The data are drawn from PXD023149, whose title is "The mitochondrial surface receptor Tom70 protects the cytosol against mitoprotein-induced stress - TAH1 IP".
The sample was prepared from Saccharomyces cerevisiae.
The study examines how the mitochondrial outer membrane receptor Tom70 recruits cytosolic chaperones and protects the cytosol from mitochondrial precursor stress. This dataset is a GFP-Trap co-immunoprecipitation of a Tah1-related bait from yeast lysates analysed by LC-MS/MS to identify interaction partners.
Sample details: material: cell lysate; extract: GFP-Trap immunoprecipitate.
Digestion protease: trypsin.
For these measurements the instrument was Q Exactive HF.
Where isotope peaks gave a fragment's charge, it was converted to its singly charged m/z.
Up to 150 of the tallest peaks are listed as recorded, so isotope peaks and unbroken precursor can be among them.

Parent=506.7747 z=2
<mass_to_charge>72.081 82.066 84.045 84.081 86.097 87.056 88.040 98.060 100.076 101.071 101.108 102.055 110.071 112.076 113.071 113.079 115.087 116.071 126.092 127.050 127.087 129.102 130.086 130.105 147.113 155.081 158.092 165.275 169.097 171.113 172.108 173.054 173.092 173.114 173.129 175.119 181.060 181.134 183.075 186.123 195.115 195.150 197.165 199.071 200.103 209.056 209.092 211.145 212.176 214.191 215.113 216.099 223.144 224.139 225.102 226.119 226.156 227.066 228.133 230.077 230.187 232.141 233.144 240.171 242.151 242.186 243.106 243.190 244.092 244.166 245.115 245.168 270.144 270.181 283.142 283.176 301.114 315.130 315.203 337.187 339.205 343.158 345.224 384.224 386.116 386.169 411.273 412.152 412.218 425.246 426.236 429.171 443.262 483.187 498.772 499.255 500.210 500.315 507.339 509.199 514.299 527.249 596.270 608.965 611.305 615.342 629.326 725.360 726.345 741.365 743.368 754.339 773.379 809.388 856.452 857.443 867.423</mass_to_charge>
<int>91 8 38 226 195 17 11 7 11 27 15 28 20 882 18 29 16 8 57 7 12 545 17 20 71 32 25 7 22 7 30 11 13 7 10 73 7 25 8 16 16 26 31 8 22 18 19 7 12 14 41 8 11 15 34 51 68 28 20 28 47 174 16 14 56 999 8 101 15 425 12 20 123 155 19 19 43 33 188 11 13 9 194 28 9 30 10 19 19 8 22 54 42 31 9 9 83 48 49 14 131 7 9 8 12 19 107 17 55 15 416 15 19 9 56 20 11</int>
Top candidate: K(fo)LNDAQAPK
Certainty: high, 90%
Competing matches: none found
Modified residues: formylation on K1
Precursor error: -0.1 ppm
Matched intensity: 59%
Cleavages seen: 8 of 8
Taxon: Staphylococcus aureus
Measured neutral mass: 1011.535 Da
Matched peaks:
immonium Q-NH3	84.045
immonium K-NH3	84.081
immonium L/I	86.097
immonium N	87.056
immonium D	88.040
immonium Q	101.071
immonium K	101.108
a1	129.102
y1-NH3	130.086
a1 13C	130.105
y1	147.113
int AP	169.097
int AQ-CO	172.108
int AQ-CO 13C	173.114
int AQ	200.103
y2-H2O	226.156
int LN	228.133
int ND	230.077
a2	242.186
a2 13C	243.190
y2	244.166
y2 13C	245.168
b2	270.181
int NDA	301.114
int DAQ	315.130
y3	315.203
b3	384.224
int DAQA	386.169
y4-NH3	426.236
int NDAQ	429.171
y4	443.262
b4	499.255
y5	514.299
y6	629.326
y7-H2O	725.360
y7-NH3	726.345
y7	743.368
y8	856.452